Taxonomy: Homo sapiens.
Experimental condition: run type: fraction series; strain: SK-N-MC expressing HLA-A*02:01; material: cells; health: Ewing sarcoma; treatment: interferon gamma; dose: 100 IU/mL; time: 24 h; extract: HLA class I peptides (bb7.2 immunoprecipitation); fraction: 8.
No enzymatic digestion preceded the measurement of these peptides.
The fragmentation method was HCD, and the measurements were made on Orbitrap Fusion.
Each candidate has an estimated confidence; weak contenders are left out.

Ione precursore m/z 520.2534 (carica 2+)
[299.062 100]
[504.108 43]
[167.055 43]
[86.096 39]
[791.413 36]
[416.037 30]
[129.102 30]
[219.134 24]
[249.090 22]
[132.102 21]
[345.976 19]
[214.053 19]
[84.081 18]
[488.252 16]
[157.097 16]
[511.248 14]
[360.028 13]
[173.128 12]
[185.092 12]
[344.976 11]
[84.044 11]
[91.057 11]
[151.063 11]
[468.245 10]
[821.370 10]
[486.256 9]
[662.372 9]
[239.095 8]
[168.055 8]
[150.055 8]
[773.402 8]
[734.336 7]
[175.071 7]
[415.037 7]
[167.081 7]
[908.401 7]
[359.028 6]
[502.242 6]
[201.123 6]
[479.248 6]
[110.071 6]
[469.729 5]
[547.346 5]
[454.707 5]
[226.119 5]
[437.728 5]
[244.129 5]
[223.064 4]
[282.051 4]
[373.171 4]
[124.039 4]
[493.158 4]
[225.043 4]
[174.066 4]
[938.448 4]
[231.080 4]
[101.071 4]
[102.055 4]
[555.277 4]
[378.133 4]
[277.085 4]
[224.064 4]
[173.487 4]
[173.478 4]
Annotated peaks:
m/z 132.102: y1 +L
m/z 219.134: y2 +S
m/z 547.346: y5 +KLS
m/z 662.372: y6 +D
m/z 791.413: y7 +E
m/z 938.448: y8 +M(+15.99)
m/z 469.729: y8++
m/z 249.090: b2 +TM(+15.99)
m/z 378.133: b3 +E
m/z 493.158: b4 +D
m/z 734.336: b6 +KL
m/z 821.370: b7 +S
m/z 908.401: b8 +S
m/z 454.707: b8++
m/z 201.123: y2-H2O
m/z 773.402: y7-H2O
m/z 437.728: y8-CH4SO++
m/z 185.092: b2-CH4SO
m/z 231.080: b2-H2O
m/z 488.252: parent-CH4SO++
m/z 511.248: parent-H2O++
m/z 373.171: internal-EDK
m/z 486.256: internal-EDKL
m/z 84.044: imm(E-H2O)
m/z 84.081: imm(K-NH3)
m/z 86.096: imm(L/I)
m/z 102.055: imm(E)
Best match: TM(+15.99)EDKLSSL
Certainty: very high, 99%
Other possibilities: n/a
Mods: oxidation on M2
Formula: C42H74N10O18S
Precursor mass error: +1.8 ppm
Bond coverage: 7 of 8
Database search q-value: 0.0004
Source protein: E2F-associated phosphoprotein (EAPP, Q56P03)
Position in protein: 75-83
Species: Homo sapiens
Measured neutral mass: 1038.492 Da